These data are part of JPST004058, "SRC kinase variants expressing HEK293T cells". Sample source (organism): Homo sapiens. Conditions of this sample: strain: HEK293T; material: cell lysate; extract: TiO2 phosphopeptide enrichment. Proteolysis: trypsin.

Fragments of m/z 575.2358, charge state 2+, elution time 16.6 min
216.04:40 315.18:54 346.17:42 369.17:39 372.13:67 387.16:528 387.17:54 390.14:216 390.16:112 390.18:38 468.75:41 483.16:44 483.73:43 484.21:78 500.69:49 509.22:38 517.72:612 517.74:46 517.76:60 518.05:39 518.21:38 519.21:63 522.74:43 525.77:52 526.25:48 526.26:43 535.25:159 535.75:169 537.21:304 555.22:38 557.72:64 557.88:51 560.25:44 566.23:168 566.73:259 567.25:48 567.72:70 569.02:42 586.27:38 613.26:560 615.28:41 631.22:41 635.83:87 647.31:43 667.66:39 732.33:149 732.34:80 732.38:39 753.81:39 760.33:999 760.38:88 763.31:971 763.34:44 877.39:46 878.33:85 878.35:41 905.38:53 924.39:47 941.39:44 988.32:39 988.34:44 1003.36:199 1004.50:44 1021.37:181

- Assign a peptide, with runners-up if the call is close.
  DRDPEFY[Phospho]K
Conf.: very high, 99%

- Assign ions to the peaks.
  * 372.13 = y2-H2O
* 387.16 = b3
* 390.14 = y2
* 484.21 = b4
* 517.72 = y7++
* 526.25 = p-H3PO4++
* 537.21 = y3
* 566.23 = p-H2O++
* 566.73 = p-NH3++
* 613.26 = b5
* 760.33 = b6
* 763.31 = y5
* 878.33 = y6
* 1003.36 = b7